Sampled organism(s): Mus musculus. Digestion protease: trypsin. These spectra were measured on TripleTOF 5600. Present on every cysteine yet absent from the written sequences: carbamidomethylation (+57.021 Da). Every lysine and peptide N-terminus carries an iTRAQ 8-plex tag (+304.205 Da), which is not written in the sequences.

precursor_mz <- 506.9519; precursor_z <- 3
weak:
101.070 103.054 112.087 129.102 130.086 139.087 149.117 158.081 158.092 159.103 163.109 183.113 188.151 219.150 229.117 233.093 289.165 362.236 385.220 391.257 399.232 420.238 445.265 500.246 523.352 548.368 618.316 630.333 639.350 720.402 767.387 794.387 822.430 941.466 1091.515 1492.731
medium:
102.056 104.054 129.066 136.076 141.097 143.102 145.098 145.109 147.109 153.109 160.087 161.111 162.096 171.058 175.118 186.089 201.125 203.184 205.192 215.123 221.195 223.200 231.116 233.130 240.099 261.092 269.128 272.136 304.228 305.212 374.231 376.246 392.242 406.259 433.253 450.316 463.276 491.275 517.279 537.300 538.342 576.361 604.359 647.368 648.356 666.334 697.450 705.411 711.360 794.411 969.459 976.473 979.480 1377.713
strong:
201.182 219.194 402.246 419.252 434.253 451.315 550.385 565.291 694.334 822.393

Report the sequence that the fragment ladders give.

Since the precursor at m/z 506.9519 has charge 3+, its neutral mass is 1517.834 Da.

y ions: C-terminus first, starting mass water plus a proton (19.018):
y1 451.315: +432.297 = K(+304.21)
y2 550.385: +99.070 = V
y3 697.450: +147.065 = F
Delta mass, final y ion to intact peptide (MH+): 821.39 = a gap of unknown composition

From a start of one proton (1.007), the b ions read from the N-terminal end:
b1 434.253: +433.246 = E with the terminal +304.21
b2 565.291: +131.038 = M
b3 694.334: +129.043 = E
b4 822.393: +128.059 = Q
b5 969.459: +147.066 = F
Gap between the last b ion and the whole peptide (MH+, less water): 531.37 = a gap that could be K(+304.21) + V

Match = EMEQFVK, mass (calc.) = 1517.837 Da.

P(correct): 99%
Peaks accounted for: b1+ 434.253; y1+ 451.315; b2+ 565.291; b4+ 822.393; b3+ 694.334; y2+ 550.385; cleaved tag 305.212; a2+ 537.300; y3+ 697.450; a3+ 666.334; M immonium 104.054; b5+ 969.459; a1+ 406.259; E immonium 102.056; Q immonium 101.070; a5+ 941.466